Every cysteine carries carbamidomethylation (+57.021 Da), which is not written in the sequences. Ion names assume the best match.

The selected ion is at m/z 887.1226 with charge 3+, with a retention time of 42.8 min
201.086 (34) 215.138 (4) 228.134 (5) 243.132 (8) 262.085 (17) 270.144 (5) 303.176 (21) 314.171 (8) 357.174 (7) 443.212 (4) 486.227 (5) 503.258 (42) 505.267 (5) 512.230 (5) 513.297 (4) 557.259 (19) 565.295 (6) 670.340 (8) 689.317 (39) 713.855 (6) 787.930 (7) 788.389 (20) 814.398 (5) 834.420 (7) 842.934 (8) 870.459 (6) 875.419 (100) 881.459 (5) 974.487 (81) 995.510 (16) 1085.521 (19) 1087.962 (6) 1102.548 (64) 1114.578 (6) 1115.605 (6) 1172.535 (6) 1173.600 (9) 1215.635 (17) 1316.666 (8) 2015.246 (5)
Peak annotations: 303.176 is y2, 503.258 is y4, 689.317 is y6, 788.389 is y7, 875.419 is y8, 974.487 is y9, 1102.548 is y10, 1215.635 is y11, 1316.666 is y12, 201.086 is b2, 314.171 is b3, 443.212 is b4, 557.259 is b5, 670.340 is b6, 842.934 is b14^2, 486.227 is y4-NH3, 1085.521 is y10-NH3, 713.855 is b12-NH3^2, 834.420 is b14-NH3^2, 215.138 is int TL, 228.134 is int NI, 243.132 is int EI, 357.174 is int IEN
Rank 1: AEIENIKKQCQTLQVSVADAEQR as its M+1 isotope, probability 0.85; else anything else, probability 0.15
Molecular formula: C110H188N34O40S
Monoisotopic mass: 2657.3443 Da
Backbone bonds with an ion: 14 of 22
Source protein: Keratin, type II cytoskeletal 4 (KRT4, P19013)
Protein positions: 367-389
Organism: Homo sapiens
Precursor neutral mass: 2658.346 Da (M+1 peak)

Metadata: The sample originates from Homo sapiens. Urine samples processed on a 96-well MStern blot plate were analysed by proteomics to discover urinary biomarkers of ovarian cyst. Conditions of this sample: material: urine; method: MStern blot, Q Exactive, 75 min gradient, DDA. Digestion: trypsin. Fragment ions were generated by HCD.